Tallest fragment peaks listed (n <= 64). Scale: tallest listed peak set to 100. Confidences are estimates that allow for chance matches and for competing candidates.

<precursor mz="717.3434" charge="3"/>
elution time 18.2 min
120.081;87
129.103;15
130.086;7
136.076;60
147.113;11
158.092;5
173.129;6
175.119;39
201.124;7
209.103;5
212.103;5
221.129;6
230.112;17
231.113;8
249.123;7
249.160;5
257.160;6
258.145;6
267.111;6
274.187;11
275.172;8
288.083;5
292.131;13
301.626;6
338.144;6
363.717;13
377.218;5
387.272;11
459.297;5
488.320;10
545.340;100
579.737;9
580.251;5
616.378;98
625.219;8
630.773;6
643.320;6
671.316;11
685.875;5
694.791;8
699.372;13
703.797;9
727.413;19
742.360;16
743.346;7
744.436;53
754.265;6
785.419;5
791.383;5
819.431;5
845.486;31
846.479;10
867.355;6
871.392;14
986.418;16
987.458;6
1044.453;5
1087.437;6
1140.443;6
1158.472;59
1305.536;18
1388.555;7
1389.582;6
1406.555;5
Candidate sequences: {"AGYIEHAEDGDFTQAGTLVR": 0.99}
PTMs: none; Molecular formula: C93H140N26O33; Calculated mass: 2149.0076 Da; Precursor error: +0.4 ppm; Intensity explained: 80%; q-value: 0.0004; Measured neutral mass: 2149.008 Da; Residues whose order the peaks leave open: A1-Y3, I4-H6, G10-D11
Peak annotations: y(1) at 175.12, y(2) at 274.19, y(3) at 387.27, y(4) at 488.32, y(5) at 545.34, y(6) at 616.38, y(7) at 744.44, y(8) at 845.49, b(3) at 292.13, b(6) at 671.32, b(7) at 742.36, b(8) at 871.39, b(9) at 986.42, b(11) at 1158.47, b(11)++ at 579.74, b(12) at 1305.54, b(13)++ at 703.80, y(1)-NH3 at 158.09, y(2)-NH3 at 257.16, y(7)-NH3 at 727.41, y(7)-H2O++ at 363.72, b(13)-H2O++ at 694.79, a(6) at 643.32, internal HA at 209.10, internal TQ-H2O at 212.10, internal FT-CO at 221.13, internal TQ at 230.11, internal FT-H2O at 231.11, internal FT at 249.12, internal EH at 267.11, internal DGD at 288.08, internal EHA at 338.14, imm(F) at 120.08, imm(Y) at 136.08

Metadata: Cleavage enzyme: trypsin. MS instrument: Q Exactive HF | fragmentation: HCD.